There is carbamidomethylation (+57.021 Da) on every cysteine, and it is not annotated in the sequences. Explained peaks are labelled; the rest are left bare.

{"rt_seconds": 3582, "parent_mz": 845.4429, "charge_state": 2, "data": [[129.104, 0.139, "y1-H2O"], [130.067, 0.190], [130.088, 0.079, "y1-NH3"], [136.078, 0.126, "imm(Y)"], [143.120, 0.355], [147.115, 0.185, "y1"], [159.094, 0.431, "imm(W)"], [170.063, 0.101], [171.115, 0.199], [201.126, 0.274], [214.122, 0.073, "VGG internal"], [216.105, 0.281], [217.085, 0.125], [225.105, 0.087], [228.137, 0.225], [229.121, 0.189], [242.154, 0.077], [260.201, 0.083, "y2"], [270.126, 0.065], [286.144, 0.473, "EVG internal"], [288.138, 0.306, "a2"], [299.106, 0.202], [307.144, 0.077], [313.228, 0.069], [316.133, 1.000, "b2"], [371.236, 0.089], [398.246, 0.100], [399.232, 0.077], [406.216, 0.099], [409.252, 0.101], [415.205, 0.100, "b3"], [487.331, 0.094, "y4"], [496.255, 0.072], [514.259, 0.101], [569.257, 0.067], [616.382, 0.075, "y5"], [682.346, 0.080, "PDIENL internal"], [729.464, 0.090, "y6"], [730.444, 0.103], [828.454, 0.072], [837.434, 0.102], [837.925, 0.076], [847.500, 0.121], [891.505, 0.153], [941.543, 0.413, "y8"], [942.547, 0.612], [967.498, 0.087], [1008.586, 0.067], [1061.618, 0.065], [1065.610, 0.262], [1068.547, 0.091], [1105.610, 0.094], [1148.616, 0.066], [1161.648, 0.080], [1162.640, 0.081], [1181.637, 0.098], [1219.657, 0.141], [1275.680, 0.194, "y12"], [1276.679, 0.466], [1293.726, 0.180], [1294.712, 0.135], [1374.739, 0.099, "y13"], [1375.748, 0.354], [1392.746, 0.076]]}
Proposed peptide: WEVGGGYPDIENLIK
Certainty: high
Elemental formula: C78H116N18O24 | Mass error: +17.9 ppm | Matched intensity: 37% | Backbone bonds with an ion: 8 of 14 | From protein: Putative HTH-type transcriptional regulator (BTBSAS_60082, A0A1D2KEV7) | Position in protein: 35-49 | Protein's organism: Brochothrix thermosphacta | Observed mass: 1688.871 Da | Residues the ladder does not order: W1-E2, G4-Y7, P8-D9, N12-L13

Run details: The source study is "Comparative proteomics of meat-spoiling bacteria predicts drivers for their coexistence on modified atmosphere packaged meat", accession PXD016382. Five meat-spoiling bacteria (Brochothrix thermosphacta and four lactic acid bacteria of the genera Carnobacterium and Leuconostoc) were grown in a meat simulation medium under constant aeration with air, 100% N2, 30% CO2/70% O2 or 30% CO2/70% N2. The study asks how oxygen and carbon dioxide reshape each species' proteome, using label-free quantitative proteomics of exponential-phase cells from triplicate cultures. Experimental condition: material: bacterial cells; medium: meat simulation medium; time: exponential growth phase. Peptides were generated by digestion with trypsin. Mass spectrometer Q Exactive HF-X, fragmentation HCD.